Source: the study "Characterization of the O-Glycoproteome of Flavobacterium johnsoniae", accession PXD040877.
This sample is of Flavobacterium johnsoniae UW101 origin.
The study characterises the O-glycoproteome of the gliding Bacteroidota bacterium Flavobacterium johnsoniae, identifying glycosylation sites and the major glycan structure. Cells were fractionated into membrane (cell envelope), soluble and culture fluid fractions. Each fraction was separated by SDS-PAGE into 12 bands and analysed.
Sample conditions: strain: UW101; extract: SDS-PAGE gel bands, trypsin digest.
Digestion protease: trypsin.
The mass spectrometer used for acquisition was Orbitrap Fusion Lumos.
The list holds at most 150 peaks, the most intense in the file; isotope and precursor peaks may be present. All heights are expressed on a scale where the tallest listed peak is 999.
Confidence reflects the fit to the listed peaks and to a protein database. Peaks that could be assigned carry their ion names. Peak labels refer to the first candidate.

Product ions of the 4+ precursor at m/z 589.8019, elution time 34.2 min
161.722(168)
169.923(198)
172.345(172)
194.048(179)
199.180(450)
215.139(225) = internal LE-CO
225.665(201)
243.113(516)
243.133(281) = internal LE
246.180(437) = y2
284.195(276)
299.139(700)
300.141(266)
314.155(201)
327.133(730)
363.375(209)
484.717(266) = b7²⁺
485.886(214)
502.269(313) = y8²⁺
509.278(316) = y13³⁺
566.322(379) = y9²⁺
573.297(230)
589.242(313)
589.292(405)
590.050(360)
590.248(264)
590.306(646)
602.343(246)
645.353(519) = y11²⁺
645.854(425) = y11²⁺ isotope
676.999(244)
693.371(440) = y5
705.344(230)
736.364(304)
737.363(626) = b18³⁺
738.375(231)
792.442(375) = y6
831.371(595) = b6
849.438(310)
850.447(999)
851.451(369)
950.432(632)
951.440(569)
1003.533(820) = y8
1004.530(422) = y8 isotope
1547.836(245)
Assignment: (+27.99)-M(+15.99)YHLLEHVGTKPNVFYHVK
ID confidence: likely, 70%
Alternatives: (+27.99)-MYH(+15.99)LLEHVGTKPNVFYHVK - long shot, 5%; none of these - long shot, 25%
The fragments leave the site open.